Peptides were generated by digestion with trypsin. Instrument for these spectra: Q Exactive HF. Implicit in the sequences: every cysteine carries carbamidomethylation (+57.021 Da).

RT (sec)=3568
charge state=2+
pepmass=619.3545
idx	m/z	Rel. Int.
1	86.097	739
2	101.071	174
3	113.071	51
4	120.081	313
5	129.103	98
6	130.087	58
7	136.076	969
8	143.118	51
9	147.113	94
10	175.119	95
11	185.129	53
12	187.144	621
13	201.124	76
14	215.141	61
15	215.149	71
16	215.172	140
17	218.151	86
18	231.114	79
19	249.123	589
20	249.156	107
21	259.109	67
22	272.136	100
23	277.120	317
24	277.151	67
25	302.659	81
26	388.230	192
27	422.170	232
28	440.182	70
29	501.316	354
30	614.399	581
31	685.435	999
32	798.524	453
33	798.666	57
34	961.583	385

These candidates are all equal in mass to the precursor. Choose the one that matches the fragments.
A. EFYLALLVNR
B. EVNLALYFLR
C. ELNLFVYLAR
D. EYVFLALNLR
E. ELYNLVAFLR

Which one? A, EFYLALLVNR. Counting the matched b and y ions gives 9 for A, 1 for B, 1 for C, 1 for D and 1 for E.

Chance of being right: 90%
Annotated peaks: 175.119 y_1; 388.230 y_3; 501.316 y_4; 614.399 y_5; 685.435 y_6; 798.524 y_7; 961.583 y_8; 277.120 b_2; 440.182 b_3; 272.136 y_2-NH3; 259.109 b_2-H2O; 422.170 b_3-H2O; 249.123 a_2; 185.129 int LA; 86.097 imm. L/I; 120.081 imm. F; 136.076 imm. Y